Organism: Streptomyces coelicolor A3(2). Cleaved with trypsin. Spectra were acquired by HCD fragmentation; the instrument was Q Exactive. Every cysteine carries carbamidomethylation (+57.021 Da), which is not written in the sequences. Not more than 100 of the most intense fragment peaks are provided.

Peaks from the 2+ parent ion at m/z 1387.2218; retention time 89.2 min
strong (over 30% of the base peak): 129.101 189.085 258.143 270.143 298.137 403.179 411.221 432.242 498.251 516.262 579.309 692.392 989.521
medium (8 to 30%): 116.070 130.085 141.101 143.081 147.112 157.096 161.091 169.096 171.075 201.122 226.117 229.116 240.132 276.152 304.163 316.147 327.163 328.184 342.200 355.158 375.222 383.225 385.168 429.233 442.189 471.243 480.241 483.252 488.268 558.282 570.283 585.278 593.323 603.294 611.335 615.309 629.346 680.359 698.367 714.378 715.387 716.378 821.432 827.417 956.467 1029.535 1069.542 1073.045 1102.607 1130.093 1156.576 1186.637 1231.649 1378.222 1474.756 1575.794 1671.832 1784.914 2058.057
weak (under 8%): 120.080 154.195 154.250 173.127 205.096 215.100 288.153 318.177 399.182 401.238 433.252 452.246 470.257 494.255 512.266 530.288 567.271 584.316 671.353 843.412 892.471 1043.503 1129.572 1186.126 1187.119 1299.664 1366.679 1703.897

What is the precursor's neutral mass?
A neutral mass of 2772.429 Da follows from (m/z − 1.00728) × 2.

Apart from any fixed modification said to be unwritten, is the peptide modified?
No reportable modification.

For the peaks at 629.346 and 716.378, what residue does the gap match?
Observed difference: 87.032. Matching residue: serine (S). Residue mass: 87.032.

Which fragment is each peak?
imm F = 120.080 | y1-18 = 129.101 | y1-17 = 130.085 | internal PA-28 = 141.101 | y1 = 147.112 | internal GV = 157.096 | a2 = 161.091 | internal PA = 169.096 | b2-18 = 171.075 | internal TV-28 = 173.127 | b2 = 189.085 | internal TV = 201.122 | internal FG = 205.096 | internal VD = 215.100 | internal PAG = 226.117 | internal DI = 229.116 | y2-18 = 258.143 | b3-18 = 270.143 | y2 = 276.152 | b3 = 288.153 | internal PAE = 298.137 | internal FGV = 304.163 | internal TVD = 316.147 | internal IFG = 318.177 | internal VDI = 328.184 | internal DIL = 342.200 | internal PAGE = 355.158 | y3 = 375.222 | b4-18 = 385.168 | b4 = 403.179 | internal ELPA = 411.221 | internal TVDI = 429.233 | y4 = 432.242 | internal PAGEK = 483.252 | a5 = 488.268 | b5-18 = 498.251 | b5 = 516.262 | y5 = 579.309 | b6-18 = 611.335 | internal PAEIFG = 615.309 | b6 = 629.346 | y6 = 692.392 | b7-18 = 698.367 | b7 = 716.378 | y7 = 821.432 | b17-18^2+ = 827.417 | y8 = 892.471 | y9 = 989.521 | y20^2+ = 1029.535 | y21^2+ = 1073.045 | y10 = 1102.607 | y23^2+ = 1186.126 | y23^2+ iso1 = 1186.637 | y11 = 1231.649 | b13 = 1299.664 | p-18^2+ = 1378.222 | y14 = 1474.756 | b17 = 1671.832 | y16 = 1703.897 | b18 = 1784.914 | y20 = 2058.057

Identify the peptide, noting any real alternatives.
STVDILSPAGEKTGSVELPAEIFGVEK, probability 0.99

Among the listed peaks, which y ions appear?
y1, y2, y3, y4, y5, y6, y7, y8, y9, y10, y11, y14, y16, y20, y21 and y23.

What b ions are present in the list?
b2, b3, b4, b5, b6, b7, b13, b17 and b18.

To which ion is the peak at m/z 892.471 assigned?
What appears at m/z 892.471 is y8, namely the last 8 residues (AEIFGVEK), charge 1+.

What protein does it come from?
Large ribosomal subunit protein uL4 (rplD, Q9L0D9), residues 2 to 28.